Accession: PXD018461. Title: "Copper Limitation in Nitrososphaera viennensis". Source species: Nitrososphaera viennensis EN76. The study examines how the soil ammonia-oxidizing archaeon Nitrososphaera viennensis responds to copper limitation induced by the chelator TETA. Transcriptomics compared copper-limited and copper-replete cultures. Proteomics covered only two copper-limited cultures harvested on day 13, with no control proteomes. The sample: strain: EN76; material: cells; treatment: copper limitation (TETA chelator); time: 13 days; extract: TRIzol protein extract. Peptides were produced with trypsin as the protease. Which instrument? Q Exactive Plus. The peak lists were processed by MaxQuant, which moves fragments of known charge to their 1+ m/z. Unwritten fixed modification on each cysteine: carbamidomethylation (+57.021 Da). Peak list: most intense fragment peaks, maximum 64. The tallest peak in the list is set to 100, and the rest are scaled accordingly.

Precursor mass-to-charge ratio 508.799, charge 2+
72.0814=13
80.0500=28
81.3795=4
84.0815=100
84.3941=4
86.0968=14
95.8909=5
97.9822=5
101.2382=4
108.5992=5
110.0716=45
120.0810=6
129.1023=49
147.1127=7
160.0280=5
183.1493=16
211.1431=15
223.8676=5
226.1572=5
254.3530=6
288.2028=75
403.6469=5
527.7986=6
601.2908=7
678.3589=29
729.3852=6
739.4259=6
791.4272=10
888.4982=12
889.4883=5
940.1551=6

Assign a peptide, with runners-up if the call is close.
KPLFAGDIR (prob. 0.99)

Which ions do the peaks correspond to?
imm(K-17) 84.0815 | imm(L/I) 86.0968 | imm(F) 120.0810 | b2 226.1572 | y2 288.2028 | y6 678.3589 | b7 729.3852 | y7 791.4272 | y8 888.4982

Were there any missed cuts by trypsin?
No.